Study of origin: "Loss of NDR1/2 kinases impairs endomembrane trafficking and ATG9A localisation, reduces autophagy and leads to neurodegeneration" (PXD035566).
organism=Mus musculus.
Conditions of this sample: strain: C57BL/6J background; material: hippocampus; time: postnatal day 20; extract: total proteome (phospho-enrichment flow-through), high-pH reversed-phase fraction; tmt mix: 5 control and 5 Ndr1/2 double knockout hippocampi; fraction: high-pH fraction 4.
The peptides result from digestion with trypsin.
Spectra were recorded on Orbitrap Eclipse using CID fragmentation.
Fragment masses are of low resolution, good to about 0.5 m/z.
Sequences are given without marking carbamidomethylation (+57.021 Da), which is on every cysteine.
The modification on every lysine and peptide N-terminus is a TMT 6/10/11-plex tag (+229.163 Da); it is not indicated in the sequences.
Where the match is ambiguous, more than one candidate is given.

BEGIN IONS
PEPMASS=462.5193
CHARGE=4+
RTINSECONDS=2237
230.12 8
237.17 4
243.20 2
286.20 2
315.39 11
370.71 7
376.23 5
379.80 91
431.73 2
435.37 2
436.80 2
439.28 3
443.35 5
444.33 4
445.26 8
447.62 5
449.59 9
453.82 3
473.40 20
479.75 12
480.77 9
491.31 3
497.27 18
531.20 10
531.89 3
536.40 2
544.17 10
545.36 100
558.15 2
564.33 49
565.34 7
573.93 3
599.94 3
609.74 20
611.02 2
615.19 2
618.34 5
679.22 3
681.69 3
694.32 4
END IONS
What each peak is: 376.23 [y1 +K]; 473.40 [y2 +P]; 315.39 [y3++ +R]; 379.80 [y4++ +E]; 479.75 [y6++ +AE]; 544.17 [y7++ +E]; 445.26 [b5++]; 545.36 [b7++ +AE]; 609.74 [b8++ +E]
Peptide: VRFQEAEERPK
Probability correct: 0.99
Modifications: only the fixed ones | Chemical formula: C76[13C]8H137N21[15N]2O23 | Calculated mass: 1846.0467 Da | Precursor mass error: +0.8 ppm | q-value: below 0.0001 | Source protein: Heat shock protein 105 kDa (Hsph1, Q61699) | Location: 705-715